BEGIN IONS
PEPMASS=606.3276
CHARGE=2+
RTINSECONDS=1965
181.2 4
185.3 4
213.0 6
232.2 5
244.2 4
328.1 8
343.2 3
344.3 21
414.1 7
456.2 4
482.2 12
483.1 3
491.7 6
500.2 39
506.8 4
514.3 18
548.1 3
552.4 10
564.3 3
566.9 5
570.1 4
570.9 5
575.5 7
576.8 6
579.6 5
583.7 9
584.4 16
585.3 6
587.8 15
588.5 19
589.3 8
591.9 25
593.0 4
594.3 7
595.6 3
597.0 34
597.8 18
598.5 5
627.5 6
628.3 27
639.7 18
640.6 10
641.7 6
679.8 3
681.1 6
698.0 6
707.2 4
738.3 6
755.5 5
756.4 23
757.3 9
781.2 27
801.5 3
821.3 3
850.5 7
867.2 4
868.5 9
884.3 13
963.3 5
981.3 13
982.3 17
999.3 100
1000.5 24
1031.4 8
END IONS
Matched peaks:
y1: 181.2
y2: 344.3
y4: 514.3
y5: 628.3
y6: 756.4
y7: 884.3
y8: 999.3
y8 2+: 500.2
b2: 213.0
b3: 328.1
b4: 456.2
b5: 584.4
b7: 755.5
b8: 868.5
b9: 1031.4
b8-H2O: 850.5
precursor-H2O 2+: 597.0
b5 isotope: 585.3
y6 isotope: 757.3
Ranking:
- VIDQQNGLYR[Label:13C(6)] (prob. 0.99)
Mods: a heavy SILAC label on R10; Molecular formula: C46[13C]6H84N16O17; Theoretical neutral mass: 1210.6402 Da; Explained intensity: 49%; Cleavages seen: 8 of 9; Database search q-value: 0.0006; Source protein: Replication protein A 70 kDa DNA-binding subunit (Rpa1, Q8VEE4); Location: 499-508; Order taken from the database: V1-I2

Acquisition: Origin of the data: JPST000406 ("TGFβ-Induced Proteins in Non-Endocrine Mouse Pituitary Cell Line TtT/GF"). The material is from Mus musculus. Recorded for this sample: strain: TtT/GF; material: cultured cells; silac mix: vehicle (light) and SB431542 TGFβ receptor I inhibitor (heavy); fraction: fraction 10. Digestion was done with trypsin. Acquired on LTQ Orbitrap. Expect fragment mass errors of up to 0.5 m/z.